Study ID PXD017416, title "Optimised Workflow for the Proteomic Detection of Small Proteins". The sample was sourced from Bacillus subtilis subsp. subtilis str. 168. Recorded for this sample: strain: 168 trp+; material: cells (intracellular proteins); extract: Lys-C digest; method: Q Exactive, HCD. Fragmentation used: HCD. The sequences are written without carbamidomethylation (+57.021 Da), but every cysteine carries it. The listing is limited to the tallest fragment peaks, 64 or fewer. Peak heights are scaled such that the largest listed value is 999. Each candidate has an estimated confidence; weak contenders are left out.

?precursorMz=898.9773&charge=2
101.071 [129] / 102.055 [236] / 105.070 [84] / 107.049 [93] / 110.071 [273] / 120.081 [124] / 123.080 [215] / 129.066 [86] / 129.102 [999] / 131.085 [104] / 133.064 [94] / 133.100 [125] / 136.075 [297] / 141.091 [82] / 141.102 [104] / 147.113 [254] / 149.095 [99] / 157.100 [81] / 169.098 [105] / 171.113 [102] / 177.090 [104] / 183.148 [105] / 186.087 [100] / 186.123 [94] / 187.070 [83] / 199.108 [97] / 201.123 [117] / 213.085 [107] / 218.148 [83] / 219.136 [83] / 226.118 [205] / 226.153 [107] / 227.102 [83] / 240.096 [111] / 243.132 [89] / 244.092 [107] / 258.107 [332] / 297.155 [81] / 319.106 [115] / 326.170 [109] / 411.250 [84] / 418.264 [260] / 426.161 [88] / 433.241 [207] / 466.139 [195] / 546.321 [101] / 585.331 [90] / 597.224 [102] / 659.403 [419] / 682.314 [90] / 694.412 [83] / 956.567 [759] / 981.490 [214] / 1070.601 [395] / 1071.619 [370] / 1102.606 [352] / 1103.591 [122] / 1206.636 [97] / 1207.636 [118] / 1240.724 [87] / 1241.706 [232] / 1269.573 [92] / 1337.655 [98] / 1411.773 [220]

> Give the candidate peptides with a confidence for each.
AGEQGNGINPTVIQSIAK (prob. 99%)

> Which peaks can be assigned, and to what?
y1 +K	147.113
y2 +A	218.148
y4 +SI	418.264
y5 +Q	546.321
y6 +I	659.403
y9 +PTV	956.567
y10 +N	1070.601
y12 +GI	1240.724
y14 +GN	1411.773
b2 +AG	129.066
b3 +E	258.107
y1-H2O	129.102
y2-NH3	201.123
b3-H2O	240.096
b5-NH3	426.161
b7-NH3	597.224
a2	101.071
immonium E	102.055

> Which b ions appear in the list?
b2 and b3.

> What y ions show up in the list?
y1, y2, y4, y5, y6, y9, y10, y12 and y14.

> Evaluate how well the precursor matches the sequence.
A theoretical m/z of 898.9787 puts the error at -1.5 ppm.

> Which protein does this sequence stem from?
Uridylate kinase (pyrH, O31749), residues 19 to 36.